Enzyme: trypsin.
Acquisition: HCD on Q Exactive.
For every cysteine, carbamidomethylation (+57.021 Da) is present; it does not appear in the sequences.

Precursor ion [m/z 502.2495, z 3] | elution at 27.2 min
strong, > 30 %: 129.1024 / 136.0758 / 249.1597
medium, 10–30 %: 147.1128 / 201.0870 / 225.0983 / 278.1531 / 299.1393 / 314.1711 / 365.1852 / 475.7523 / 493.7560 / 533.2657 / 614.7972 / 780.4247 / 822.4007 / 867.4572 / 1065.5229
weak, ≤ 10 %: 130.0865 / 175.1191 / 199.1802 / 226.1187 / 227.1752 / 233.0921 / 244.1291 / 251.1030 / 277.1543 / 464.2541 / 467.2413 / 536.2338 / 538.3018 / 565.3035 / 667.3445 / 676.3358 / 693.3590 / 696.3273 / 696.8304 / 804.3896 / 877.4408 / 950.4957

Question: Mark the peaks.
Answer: imm Y 136.0758, a2 249.1597, y1-H2O 129.1024, y3 365.1852, y7 822.4007, y10^2 614.7972, y1 147.1128, y8^2 475.7523, y9^2 533.2657, y9 1065.5229, y2 278.1531, y1-NH3 130.0865, y6 693.3590, y5 565.3035, y8 950.4957, internal DK 244.1291, y11^2 696.3273, y11^2+i 696.8304, b2 277.1543, y4 464.2541, y8-NH3^2 467.2413, y6-NH3 676.3358, y7-H2O 804.3896, internal YDKE 536.2338

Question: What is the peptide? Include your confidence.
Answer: LYYDKEQTVSMK
Match confidence: 99%
Competing matches: nothing close
Another precursor seems to contribute: HSLEYSLR, 2+, precursor 502.76. Ions: y1 175.1191, b2 225.0983, y4 538.3018, y5 667.3445, y6 780.4247, y7 867.4572